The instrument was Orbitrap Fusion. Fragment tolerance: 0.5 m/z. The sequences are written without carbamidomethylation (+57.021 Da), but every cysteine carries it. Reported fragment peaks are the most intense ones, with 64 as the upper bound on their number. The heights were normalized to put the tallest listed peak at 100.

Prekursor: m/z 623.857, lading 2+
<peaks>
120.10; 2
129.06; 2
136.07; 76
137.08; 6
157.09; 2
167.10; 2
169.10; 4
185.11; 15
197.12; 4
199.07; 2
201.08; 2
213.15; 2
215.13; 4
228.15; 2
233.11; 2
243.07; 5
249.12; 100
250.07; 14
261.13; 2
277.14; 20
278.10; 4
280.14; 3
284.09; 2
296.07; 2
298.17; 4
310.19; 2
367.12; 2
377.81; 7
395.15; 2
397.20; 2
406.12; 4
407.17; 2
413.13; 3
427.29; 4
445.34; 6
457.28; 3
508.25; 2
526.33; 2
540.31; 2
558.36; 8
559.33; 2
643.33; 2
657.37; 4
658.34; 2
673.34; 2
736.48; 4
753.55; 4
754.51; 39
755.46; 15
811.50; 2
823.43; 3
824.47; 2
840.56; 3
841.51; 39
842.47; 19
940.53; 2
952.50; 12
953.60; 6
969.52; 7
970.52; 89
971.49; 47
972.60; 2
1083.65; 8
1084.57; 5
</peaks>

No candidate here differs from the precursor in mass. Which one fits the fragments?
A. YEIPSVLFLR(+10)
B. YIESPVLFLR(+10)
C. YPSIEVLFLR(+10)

B - YIESPVLFLR(+10). Number of matched b and y ions: 8 for A, 12 for B and 7 for C.

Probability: 99%
Fragment assignments: 120.10 = imm F | 167.10 = y1-H2O | 185.11 = y1 | 249.12 = a2 | 277.14 = b2 | 280.14 = y2-H2O | 298.17 = y2 | 377.81 = y6^2+ | 406.12 = b3 | 427.29 = y3-H2O | 445.34 = y3 | 540.31 = y4-H2O | 558.36 = y4 | 559.33 = y4 13C | 657.37 = y5 | 658.34 = y5 13C | 736.48 = y6-H2O | 754.51 = y6 | 755.46 = y6 13C | 823.43 = y7-H2O | 841.51 = y7 | 842.47 = y7 13C | 952.50 = y8-H2O | 970.52 = y8 | 971.49 = y8 13C | 1083.65 = y9 | 1084.57 = y9 13C